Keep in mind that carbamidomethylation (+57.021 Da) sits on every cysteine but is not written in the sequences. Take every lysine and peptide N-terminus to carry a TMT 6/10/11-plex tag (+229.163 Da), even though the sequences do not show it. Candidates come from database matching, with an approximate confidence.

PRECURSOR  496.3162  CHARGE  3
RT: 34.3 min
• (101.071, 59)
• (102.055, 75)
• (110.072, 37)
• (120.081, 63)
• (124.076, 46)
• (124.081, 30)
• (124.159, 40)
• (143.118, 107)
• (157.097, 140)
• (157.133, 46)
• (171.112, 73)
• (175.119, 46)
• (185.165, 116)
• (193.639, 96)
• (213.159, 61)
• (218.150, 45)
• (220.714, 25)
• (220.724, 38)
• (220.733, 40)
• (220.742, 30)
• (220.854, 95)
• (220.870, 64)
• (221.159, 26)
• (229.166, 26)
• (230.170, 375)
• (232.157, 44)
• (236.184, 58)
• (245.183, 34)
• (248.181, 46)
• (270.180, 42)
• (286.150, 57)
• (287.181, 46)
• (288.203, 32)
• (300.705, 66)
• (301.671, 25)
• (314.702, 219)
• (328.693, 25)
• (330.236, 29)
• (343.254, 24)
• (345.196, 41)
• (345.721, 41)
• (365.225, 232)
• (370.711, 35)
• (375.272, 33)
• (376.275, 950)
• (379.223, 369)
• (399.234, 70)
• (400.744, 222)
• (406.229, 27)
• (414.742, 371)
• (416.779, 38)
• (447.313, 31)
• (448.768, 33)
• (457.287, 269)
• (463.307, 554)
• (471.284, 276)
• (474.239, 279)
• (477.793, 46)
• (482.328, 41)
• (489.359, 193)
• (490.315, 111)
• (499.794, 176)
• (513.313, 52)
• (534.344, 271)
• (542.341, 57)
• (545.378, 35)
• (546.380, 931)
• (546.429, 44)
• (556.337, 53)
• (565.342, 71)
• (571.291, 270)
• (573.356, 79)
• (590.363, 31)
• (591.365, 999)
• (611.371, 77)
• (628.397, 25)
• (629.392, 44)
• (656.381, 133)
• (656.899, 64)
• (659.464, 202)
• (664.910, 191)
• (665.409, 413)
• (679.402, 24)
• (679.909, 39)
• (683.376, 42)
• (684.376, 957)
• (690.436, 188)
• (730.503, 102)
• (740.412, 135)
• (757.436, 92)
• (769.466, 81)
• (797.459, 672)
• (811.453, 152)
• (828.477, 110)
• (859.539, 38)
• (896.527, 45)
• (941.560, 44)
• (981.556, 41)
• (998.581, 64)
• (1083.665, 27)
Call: RLEEALGLK - very high
Mods: only the fixed ones | Matched intensity: 39% | Bonds covered: 7 of 8 | Source protein: Tryptophan synthase beta chain (trpB, A0ABX6NIE9) | Protein positions: 86-94 | Organism: Oceanidesulfovibrio marinus
Peaks accounted for:
102.055	E immonium
193.639	b1^2+
230.170	whole tag
245.183	y2^2+
314.702	b3^2+
330.236	y4^2+
370.711	b4-NH3^2+
376.275	y1
379.223	b4^2+
406.229	b5-NH3^2+
414.742	b5^2+
471.284	b6^2+
482.328	b2-NH3
489.359	y2
490.315	precursor-H2O^3+
499.794	b7^2+
546.380	y3
556.337	b8^2+
611.371	b3-NH3
628.397	b3
659.464	y4
730.503	y5
740.412	b4-NH3
757.436	b4
811.453	b5-NH3
828.477	b5
859.539	y6
941.560	b6
981.556	b7-NH3
998.581	b7
1083.665	y8-H2O
Probably mixed in: DEPILVGASK, 3+, precursor 496.30. Ions: y2 463.307, b2 474.239, y3 534.344, b3 571.291, y4 591.365, b4 684.376, y5 690.436, b5 797.459, b6 896.527

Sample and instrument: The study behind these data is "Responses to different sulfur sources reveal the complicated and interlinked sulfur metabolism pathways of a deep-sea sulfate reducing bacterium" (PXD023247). Sample organism: Oceanidesulfovibrio marinus. Experimental condition: run type: fraction series; strain: CS1; material: cells. Cleaved with trypsin. How were the spectra acquired? On Q Exactive Plus, using HCD.